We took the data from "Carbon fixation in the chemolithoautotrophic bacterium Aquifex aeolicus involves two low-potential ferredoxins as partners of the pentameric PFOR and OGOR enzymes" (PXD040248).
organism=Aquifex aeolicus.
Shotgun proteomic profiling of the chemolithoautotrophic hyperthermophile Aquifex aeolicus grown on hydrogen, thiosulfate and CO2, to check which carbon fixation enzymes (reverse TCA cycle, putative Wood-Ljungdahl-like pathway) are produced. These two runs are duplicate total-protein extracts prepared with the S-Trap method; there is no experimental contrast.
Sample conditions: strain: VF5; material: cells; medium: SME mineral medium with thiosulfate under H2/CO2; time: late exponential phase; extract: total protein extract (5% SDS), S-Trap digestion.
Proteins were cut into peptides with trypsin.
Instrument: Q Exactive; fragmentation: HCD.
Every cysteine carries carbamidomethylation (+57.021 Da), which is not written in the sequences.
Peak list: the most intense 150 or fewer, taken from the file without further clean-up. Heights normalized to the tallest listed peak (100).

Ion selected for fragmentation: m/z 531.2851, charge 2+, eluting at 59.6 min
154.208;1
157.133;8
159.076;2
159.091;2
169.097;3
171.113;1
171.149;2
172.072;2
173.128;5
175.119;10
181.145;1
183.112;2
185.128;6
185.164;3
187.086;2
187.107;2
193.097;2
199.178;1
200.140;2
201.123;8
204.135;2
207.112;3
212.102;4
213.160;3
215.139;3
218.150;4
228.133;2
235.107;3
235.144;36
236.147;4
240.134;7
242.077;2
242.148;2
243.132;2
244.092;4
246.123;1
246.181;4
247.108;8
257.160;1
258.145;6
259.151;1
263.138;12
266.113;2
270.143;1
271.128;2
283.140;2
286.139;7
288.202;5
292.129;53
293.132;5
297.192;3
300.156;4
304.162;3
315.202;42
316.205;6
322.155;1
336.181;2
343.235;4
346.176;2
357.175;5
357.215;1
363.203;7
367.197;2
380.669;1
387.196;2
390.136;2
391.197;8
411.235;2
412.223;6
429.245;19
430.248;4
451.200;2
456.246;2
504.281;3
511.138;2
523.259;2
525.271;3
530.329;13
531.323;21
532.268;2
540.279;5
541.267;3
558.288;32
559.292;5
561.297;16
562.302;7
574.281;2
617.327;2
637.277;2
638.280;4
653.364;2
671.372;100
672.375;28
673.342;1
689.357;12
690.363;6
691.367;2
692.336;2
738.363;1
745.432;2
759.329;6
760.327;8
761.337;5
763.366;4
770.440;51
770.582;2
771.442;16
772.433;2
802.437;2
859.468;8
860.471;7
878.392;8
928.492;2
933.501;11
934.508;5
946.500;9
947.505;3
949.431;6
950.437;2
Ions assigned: 218.150: y2 +AK | 315.202: y3 +P | 429.245: y4 +N | 558.288: y5 +E | 671.372: y6 +I | 770.440: y7 +V | 933.501: y8 +Y | 292.129: b3 +GAY | 391.197: b4 +V | 504.281: b5 +I | 200.140: y2-H2O | 201.123: y2-NH3 | 297.192: y3-H2O | 411.235: y4-H2O | 412.223: y4-NH3 | 540.279: y5-H2O | 653.364: y6-H2O | 363.203: a4 | 169.097: internal PA | 185.164: internal VI-CO | 207.112: internal AY-CO | 212.102: internal NP | 213.160: internal VI | 215.139: internal IE-CO | 235.107: internal AY | 235.144: internal YV-CO | 243.132: internal IE | 244.092: internal EN | 263.138: internal YV | 283.140: internal NPA | 357.175: internal IEN | 456.246: internal VIEN | 236.147: internal YV-CO M+1 | 293.132: b3 M+1 | 316.205: y3 M+1 | 430.248: y4 M+1 | 559.292: y5 M+1 | 672.375: y6 M+1 | 771.442: y7 M+1 | 934.508: y8 M+1
Possible identities:
#1 GAYVIENPAK	secure
PTMs: none; Molecular formula: C48H76N12O15; Precursor error: +0.3 ppm; Cleavages seen: 7 of 9; Taxon: Aquifex aeolicus; Observed mass: 1060.556 Da